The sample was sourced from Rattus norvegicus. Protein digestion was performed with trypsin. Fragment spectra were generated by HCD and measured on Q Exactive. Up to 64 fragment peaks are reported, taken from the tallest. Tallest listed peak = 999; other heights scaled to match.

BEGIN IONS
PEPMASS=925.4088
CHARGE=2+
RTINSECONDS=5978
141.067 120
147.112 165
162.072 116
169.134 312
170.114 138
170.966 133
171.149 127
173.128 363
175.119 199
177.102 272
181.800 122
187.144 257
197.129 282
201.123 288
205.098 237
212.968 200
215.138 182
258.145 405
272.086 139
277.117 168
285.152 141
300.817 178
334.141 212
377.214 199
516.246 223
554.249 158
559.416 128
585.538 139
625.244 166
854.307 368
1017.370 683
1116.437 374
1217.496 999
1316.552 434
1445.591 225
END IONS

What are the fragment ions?
* 147.112 = y_1
* 173.128 = a_2
* 177.102 = internal GF-CO
* 201.123 = b_2
* 205.098 = internal GF
* 258.145 = b_3
* 277.117 = internal FE
* 334.141 = internal GFE
* 516.246 = b_5-H2O
* 625.244 = y_5
* 854.307 = y_7
* 1017.370 = y_8
* 1116.437 = y_9
* 1217.496 = y_10
* 1316.552 = y_11
* 1445.591 = y_12

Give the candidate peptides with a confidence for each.
SLGFEVTVYNDC(+57.02)SC(+57.02)AK
Est. probability: 99%

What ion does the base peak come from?
At m/z 1217.496 the ion is y_10, which denotes the last 10 residues (TVYNDCSCAK), charge 1+.